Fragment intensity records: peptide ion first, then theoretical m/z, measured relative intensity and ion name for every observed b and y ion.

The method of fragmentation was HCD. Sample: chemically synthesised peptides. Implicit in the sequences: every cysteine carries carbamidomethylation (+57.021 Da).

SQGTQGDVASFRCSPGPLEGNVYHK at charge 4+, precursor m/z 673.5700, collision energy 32
147.11 29 y1+
216.10 100 b2+
273.12 25 b3+
284.17 39 y2+
374.17 11 b4+
447.24 32 y3+
502.23 7 b5+
528.78 32 y9++
546.30 4 y4+
605.81 25 y11++
616.63 4 y16+++
640.31 7 y17+++
649.33 7 y12++
660.35 14 y5+
717.37 75 y6+
730.68 7 y20+++
741.33 11 b14++
773.34 18 b8+
807.40 18 y14++
818.36 21 b16++
844.38 7 b9+
846.41 71 y7+
923.43 7 b18++
924.45 50 y16++
959.49 29 y8+
959.97 71 y17++
1009.50 18 y18++
1067.01 14 y19++
1073.48 7 b21++
1095.52 50 y20++
1113.57 18 y10+

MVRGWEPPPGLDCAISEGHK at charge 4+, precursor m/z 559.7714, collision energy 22
231.12 1 b2+
315.66 2 b5++
335.68 1 y6++
380.18 21 b6++
428.71 46 b7++
451.21 1 y8++
460.89 11 y13+++
477.24 19 b8++
493.24 100 y14+++
554.27 2 b10++
557.27 6 y5+
593.78 3 y11++
630.32 8 b5+
642.31 75 y12++
669.32 3 y18+++
670.35 4 y6+
690.83 49 y13++
702.35 3 y19+++
739.36 49 y14++
741.39 1 y7+
759.36 54 b6+
856.41 4 b7+
901.42 1 y8+

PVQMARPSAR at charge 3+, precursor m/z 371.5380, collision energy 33
175.12 46 y1+
197.13 10 b2+
215.62 3 y4++
246.16 3 y2+
293.67 3 y5++
325.19 5 b3+
329.19 8 y6++
333.19 2 y3+
394.71 24 y7++
430.24 45 y4+
458.74 90 y8++
508.28 100 y9++
788.42 2 y7+

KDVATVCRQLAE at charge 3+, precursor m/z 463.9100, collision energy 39
148.06 100 y1+
219.10 20 y2+
244.13 25 b2+
343.20 16 b3+
414.23 13 b4+
465.74 17 b8++
515.28 11 b5+
529.77 20 b9++
616.34 4 y5+
776.37 14 y6+

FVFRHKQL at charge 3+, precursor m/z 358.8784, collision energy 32
132.10 80 y1+
247.14 51 b2+
260.16 43 y2+
275.66 13 b4++
388.26 29 y3+
394.21 29 b3+
408.24 63 b6++
414.75 100 y6++
464.28 86 y7++
472.27 16 b7++
525.31 21 y4+
550.31 44 b4+
681.42 47 y5+
687.37 14 b5+
815.47 26 b6+
828.48 73 y6+

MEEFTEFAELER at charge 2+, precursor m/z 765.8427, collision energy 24
175.12 10 y1+
261.09 79 b2+
304.16 12 y2+
390.13 67 b3+
417.25 17 y3+
497.75 3 y8++
537.20 22 b4+
546.29 28 y4+
571.28 3 y9++
617.33 45 y5+
635.80 6 y10++
638.25 12 b5+
700.32 3 y11++
764.39 73 y6+
767.29 10 b6+
893.44 62 y7+
914.36 7 b7+
985.40 4 b8+
994.48 100 y8+
1114.44 2 b9+
1141.55 61 y9+
1270.59 59 y10+
1399.64 7 y11+

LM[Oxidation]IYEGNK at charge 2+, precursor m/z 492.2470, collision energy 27
147.11 4 y1+
261.13 52 b2+
261.16 3 y2+
318.18 12 y3+
374.21 10 b3+
435.70 12 y7++
447.22 11 y4+
537.27 2 b4+
610.28 38 y5+
666.32 1 b5+
723.37 100 y6+
870.40 21 y7+

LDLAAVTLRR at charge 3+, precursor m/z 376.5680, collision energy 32
175.12 54 y1+
229.12 47 b2+
273.18 4 y4++
322.71 10 y5++
331.22 3 y2+
342.20 1 b3+
358.23 30 y6++
393.75 67 y7++
444.30 4 y3+
450.29 100 y8++
507.81 77 y9++
545.35 16 y4+
644.42 8 y5+
715.46 12 y6+
786.49 9 y7+

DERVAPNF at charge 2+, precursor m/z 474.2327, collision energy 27
166.09 34 y1+
280.13 3 y2+
286.15 4 b5++
334.67 12 b6++
377.18 19 y3+
391.69 3 b7++
401.18 4 b3+
448.22 2 y4+
500.25 9 b4+
571.28 100 b5+
668.34 4 b6+
703.39 2 y6+
782.38 57 b7+